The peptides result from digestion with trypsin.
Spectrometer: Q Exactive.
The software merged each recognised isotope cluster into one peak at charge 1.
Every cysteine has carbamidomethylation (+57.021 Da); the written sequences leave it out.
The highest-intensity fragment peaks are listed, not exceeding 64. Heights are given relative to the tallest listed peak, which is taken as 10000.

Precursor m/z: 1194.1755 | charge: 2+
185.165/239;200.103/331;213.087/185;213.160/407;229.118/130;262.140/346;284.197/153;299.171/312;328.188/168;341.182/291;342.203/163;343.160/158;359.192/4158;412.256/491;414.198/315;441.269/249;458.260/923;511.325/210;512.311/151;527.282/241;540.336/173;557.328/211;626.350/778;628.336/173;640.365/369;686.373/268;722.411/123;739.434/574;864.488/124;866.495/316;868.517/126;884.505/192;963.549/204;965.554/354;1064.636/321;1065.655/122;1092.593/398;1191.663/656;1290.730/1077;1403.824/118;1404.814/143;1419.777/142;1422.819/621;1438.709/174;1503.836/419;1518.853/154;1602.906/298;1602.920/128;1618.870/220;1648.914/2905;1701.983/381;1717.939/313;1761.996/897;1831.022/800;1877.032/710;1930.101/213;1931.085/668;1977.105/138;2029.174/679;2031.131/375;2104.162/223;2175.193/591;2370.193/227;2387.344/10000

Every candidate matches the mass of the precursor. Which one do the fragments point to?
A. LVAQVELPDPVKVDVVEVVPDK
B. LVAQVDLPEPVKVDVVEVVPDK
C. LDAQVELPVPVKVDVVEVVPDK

B. Number of matched b and y ions: 22 for A, 25 for B and 16 for C.

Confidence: very strong, 99%
What each peak is: 185.17 (a2+), 200.10 (AQ internal), 213.09 (PD internal), 213.16 (b2+), 229.12 (DL internal), 262.14 (y2+), 284.20 (b3+), 299.17 (VAQ internal), 328.19 (VDL internal), 341.18 (y3-H2O+), 343.16 (QVD internal), 359.19 (y3+), 412.26 (b4+), 414.20 (AQVD internal), 458.26 (y4+), 511.33 (b5+), 557.33 (y5+), 626.35 (b6+), 686.37 (y6+), 722.41 (b7-NH3+), 739.43 (b7+), 866.50 (y8-H2O+), 884.51 (y8+), 965.55 (b18++), 1404.81 (y13-H2O+), 1422.82 (y13+), 1503.84 (b14+), 1602.91 (b15+), 1648.91 (y15+), 1701.98 (b16+), 1762.00 (y16+), 1831.02 (b17+), 1877.03 (y17+), 1930.10 (b18+), 2029.17 (b19+), 2104.16 (y19+), 2175.19 (y20+), 2387.34 (precursor+)